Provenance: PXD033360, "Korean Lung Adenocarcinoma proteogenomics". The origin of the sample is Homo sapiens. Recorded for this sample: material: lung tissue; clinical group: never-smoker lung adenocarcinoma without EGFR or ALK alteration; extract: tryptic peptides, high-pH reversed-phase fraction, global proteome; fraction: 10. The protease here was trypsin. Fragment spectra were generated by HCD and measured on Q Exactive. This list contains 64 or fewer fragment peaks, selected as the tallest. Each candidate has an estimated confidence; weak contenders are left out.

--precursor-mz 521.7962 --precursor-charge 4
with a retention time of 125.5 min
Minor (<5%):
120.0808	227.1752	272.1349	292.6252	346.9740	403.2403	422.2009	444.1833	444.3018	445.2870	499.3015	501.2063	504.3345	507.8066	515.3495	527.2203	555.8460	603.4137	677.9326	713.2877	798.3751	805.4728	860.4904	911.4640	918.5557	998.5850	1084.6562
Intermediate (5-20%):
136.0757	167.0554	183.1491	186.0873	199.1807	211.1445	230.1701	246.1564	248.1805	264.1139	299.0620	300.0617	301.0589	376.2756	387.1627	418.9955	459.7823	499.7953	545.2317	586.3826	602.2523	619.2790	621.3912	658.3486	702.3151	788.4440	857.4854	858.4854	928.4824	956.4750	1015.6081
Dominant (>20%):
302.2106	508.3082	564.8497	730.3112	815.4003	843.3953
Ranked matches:
1. RDDGTGQLLLPLSDARK(tmt): 99%
Calculated monoisotopic mass: 2083.1589 Da | Error: -1.5 ppm | Matched intensity: 81% | Backbone bonds with an ion: 13 of 16 | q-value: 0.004 | Protein match: Plectin (PLEC, Q15149) | Residues: 4003-4019 | Taxon: Homo sapiens | Measured neutral mass: 2083.156 Da
Ion assignments:
y1	376.2756
y3	603.4137
y3 2+	302.2106
y5	805.4728
y5 2+	403.2403
y6	918.5557
y6 2+	459.7823
y7	1015.6081
y7 2+	508.3082
y8 2+	564.8497
y9 2+	621.3912
y10 2+	677.9326
b2	272.1349
b3	387.1627
b4	444.1833
b5	545.2317
b6	602.2523
b7	730.3112
b8	843.3953
b8 2+	422.2009
b9	956.4750
y2-NH3	515.3495
y3-NH3	586.3826
y5-NH3	788.4440
y7-NH3	998.5850
y7-H2O 2+	499.3015
y7-NH3 2+	499.7953
y8-H2O 2+	555.8460
b5-H2O	527.2203
b5-H2O 2+	264.1139
b6-H2O 2+	292.6252
b7-NH3	713.2877
a7	702.3151
a8	815.4003
a9	928.4824
internal LP-CO	183.1491
internal GQ	186.0873
internal LL-CO	199.1807
internal LP	211.1445
internal LL	227.1752
whole tag	230.1701